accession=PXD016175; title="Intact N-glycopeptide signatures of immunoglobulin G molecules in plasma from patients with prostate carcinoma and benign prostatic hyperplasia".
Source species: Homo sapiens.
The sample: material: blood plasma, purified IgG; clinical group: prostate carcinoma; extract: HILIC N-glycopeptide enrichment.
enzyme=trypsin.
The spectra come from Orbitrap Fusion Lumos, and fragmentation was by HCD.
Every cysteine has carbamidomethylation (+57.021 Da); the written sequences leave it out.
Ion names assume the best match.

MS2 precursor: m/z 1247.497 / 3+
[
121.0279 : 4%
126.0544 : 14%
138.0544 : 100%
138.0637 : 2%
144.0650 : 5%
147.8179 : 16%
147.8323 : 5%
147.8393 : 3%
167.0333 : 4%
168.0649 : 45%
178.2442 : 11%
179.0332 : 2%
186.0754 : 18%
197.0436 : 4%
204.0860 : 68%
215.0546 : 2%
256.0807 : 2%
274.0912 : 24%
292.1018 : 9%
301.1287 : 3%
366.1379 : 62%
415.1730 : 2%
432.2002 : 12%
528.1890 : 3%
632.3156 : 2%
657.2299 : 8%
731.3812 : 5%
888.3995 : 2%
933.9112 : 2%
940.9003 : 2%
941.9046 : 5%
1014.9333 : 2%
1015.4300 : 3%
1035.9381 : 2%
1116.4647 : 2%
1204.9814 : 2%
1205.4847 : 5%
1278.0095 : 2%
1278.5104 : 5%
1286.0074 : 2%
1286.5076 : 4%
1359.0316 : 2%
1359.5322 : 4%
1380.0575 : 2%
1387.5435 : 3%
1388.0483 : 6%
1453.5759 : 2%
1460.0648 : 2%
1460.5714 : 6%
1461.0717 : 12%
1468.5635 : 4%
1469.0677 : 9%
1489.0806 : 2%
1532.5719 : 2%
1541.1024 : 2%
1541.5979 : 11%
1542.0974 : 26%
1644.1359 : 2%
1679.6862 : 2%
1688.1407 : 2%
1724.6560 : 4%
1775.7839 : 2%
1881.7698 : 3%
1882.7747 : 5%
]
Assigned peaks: no assignments
Best candidate: not identified